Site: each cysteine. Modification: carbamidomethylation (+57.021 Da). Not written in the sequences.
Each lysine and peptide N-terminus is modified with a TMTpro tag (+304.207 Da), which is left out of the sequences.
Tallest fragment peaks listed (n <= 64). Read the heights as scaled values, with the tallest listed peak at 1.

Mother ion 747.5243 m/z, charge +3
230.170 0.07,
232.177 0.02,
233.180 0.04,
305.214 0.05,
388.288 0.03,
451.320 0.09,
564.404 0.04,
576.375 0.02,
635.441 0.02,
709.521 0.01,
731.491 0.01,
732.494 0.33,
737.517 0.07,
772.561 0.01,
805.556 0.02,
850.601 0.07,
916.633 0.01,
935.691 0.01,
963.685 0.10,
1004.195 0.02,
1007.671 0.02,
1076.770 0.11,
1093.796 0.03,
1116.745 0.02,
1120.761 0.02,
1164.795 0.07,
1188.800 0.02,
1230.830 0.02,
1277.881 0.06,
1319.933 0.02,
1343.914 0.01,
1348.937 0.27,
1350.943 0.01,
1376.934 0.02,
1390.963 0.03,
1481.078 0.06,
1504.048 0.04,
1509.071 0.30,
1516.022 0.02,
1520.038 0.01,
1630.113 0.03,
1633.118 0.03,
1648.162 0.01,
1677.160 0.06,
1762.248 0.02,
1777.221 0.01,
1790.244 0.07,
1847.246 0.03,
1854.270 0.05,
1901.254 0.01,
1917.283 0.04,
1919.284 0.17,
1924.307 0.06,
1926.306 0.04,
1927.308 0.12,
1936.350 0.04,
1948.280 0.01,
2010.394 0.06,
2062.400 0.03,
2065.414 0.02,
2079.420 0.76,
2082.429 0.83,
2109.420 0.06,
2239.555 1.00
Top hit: KLILKPAIK
Estimated confidence: firm, 99%
Alternatives: none in contention
Precursor error: +0.4 ppm; Bonds covered: 8 of 8; Protein match: Microtubule-associated protein 2 (Map2, P15146); Protein positions: 1491-1499; Organism: Rattus norvegicus; Precursor neutral mass: 2239.551 Da
Ion assignments: whole tag 305.21 | y1 451.32 | y2 564.40 | y3 635.44 | a1 709.52 | y4 732.49 | b1 737.52 | int(LILK) 772.56 | b2 850.60 | a3 935.69 | b3 963.69 | b4 1076.77 | y5 1164.80 | y6 1277.88 | y7 1390.96 | a5 1481.08 | y8 1504.05 | b5 1509.07 | b7 1677.16 | a8 1762.25 | b8 1790.24

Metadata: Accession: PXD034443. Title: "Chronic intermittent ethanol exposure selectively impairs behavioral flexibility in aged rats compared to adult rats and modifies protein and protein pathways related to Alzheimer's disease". Sample from Rattus norvegicus. Protease used: trypsin. Instrument = Q Exactive HF.